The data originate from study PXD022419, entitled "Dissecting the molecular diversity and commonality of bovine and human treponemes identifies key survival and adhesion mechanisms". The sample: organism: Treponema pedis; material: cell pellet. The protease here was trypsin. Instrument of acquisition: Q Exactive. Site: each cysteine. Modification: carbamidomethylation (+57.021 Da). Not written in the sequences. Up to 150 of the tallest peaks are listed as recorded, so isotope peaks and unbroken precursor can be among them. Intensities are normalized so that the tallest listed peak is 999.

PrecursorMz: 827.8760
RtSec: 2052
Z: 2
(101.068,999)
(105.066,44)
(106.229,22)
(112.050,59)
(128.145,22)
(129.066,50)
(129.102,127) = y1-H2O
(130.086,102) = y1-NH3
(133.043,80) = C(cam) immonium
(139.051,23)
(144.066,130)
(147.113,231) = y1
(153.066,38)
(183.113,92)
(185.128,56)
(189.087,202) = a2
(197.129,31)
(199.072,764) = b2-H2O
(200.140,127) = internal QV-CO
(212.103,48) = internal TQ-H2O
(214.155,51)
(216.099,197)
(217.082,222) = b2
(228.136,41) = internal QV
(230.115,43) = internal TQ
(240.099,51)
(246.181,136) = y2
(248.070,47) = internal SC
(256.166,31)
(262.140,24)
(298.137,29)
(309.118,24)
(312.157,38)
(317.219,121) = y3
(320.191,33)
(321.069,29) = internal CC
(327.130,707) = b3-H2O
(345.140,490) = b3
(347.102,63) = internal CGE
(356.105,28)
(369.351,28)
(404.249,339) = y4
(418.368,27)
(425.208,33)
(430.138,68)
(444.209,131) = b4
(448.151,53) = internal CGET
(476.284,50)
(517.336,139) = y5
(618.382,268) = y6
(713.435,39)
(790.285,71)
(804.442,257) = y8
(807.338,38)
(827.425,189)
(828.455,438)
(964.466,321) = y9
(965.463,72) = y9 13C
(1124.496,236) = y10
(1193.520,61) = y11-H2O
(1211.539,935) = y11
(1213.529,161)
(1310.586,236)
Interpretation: DTQVSCCGETLSAVK
Est. probability: 0.99
Chemical formula: C65H111N19O27S2
Precursor error: +2.2 ppm
Explained intensity: 65%
Backbone bonds with an ion: 12 of 14
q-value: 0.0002